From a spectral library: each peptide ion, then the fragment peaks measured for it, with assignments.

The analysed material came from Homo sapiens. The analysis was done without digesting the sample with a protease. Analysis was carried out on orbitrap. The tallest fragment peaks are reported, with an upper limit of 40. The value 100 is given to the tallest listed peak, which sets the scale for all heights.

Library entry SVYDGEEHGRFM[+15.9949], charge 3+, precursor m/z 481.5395
102.054(3) imm E
110.072(6) imm H
114.092(9)
120.081(2) imm F
129.102(3)
136.076(32) imm Y
159.113(100) a2
166.053(3) y1
187.072(3) int(GE)
187.108(13) b2
199.181(4)
233.093(3)
251.103(5) int(YD-28)
279.098(7) int(YD)
302.097(3) int(DGE)
313.122(2) y2
336.119(4) int(YDG)
387.673(2) y6-18^2
437.170(2)
462.247(6) y4-64
465.163(2) int(YDGE)
515.222(3)
526.245(17) y4
599.307(7) y5-64
619.755(3) y10-18^2
645.298(2)
663.305(19) y5
703.273(2)
728.349(4) y6-64
731.266(2)
737.349(2)
792.347(8) y6
914.416(9) y8-64
978.407(18) y8
1029.445(3) y9-64
1075.429(3) y9-18
1093.438(13) y9
1192.504(7) y10-64
1256.502(16) y10
1442.601(7) p
Conf.: near certain, 99%

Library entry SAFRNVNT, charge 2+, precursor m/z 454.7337
70.065(14)
72.082(38) imm V
74.061(29) imm T
84.045(4)
84.082(16)
86.097(19)
102.056(15) y1-18
110.072(10)
120.066(31) y1
120.081(36) imm F
122.082(4)
129.102(24)
130.050(7)
131.082(100) a2
136.076(16)
159.077(41) b2
171.077(4)
173.104(32)
183.113(4)
201.124(4)
216.098(22) y2-18
217.082(24) y2-17
219.066(13)
234.109(5) y2
324.184(12)
446.218(6) p-17^2
462.247(7) b4
576.289(29) b5
603.332(7)
631.330(13)
632.316(8)
647.368(31) a6
671.355(6)
675.357(38) b6
688.387(6)
733.361(7) y6-17
750.386(22) y6
761.405(4) a7
789.399(22) b7
790.382(14)
Conf.: near certain, 99%

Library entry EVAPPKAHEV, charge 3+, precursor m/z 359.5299
84.042(20)
84.081(15) imm K-17
86.097(29)
94.042(8)
102.055(12) a1
107.050(10)
110.072(33) imm H
120.081(8)
129.102(35)
134.060(14)
136.076(69)
141.103(34)
147.092(11)
165.055(20)
169.097(20)
175.107(11)
182.081(20)
183.113(100)
185.129(9)
187.108(12)
201.123(15) a2
209.103(8)
211.109(14) b2-18
229.119(14) b2
239.107(15)
266.126(16)
330.677(8)
331.969(13)
384.187(9) y3
429.189(9)
434.242(12)
455.224(9) y4
551.295(16)
563.291(15) int(PKAHE)
602.341(14)
678.364(12)
680.374(78) y6
777.423(54) y7
1020.058(21)
1076.580(15)
Conf.: near certain, 99%

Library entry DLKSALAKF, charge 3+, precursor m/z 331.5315
72.082(1)
84.081(21) imm K-17
85.101(3)
86.097(54) imm L/I
88.040(5) a1
98.985(100)
116.996(4)
120.081(8) imm F
129.103(62)
141.164(4)
149.023(5)
155.118(1)
166.086(1) y1
167.034(5)
174.993(18)
176.989(30)
183.114(2) y3^2
200.139(16)
201.124(16) a2
218.151(1)
220.333(2)
252.997(6)
254.995(3)
256.047(1)
259.177(3)
294.182(8) y2
308.901(3)
313.207(1)
365.219(19) y3
408.226(1)
410.240(1)
426.234(4) b4-18
444.244(2) b4
478.301(2) y4
497.277(6) b5-18
515.287(7) b5
636.364(1) y6
754.882(1)
Conf.: near certain, 98%